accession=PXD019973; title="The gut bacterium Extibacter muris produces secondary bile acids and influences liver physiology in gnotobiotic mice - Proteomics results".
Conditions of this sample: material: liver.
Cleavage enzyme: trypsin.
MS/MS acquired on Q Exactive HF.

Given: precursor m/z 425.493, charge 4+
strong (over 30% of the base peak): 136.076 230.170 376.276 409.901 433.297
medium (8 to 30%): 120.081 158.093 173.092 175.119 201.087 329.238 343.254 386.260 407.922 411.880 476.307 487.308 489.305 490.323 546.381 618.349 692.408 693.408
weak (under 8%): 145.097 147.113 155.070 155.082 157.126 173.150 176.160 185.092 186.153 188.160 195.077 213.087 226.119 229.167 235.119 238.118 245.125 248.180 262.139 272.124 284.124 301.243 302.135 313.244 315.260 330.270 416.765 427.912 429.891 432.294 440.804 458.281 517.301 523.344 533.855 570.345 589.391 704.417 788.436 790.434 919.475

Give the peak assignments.
y1: 376.276
y2: 433.297
y3: 546.381
b2: 489.305
b3: 618.349
b5: 790.434
b6: 919.475
AEA internal: 272.124
ETA-18 internal: 284.124
ETA internal: 302.135
Y immonium: 136.076
intact tag: 230.170

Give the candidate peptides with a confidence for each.
MK[TMT6plex]ETAEAYLGK[TMT6plex] (high)

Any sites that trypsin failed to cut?
missed=1; after K2.

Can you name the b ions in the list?
b2, b3, b5 and b6.

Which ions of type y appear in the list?
y1, y2 and y3.

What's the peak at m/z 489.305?
Identity of m/z 489.305: b2 - the first 2 residues (MK), charge 1+.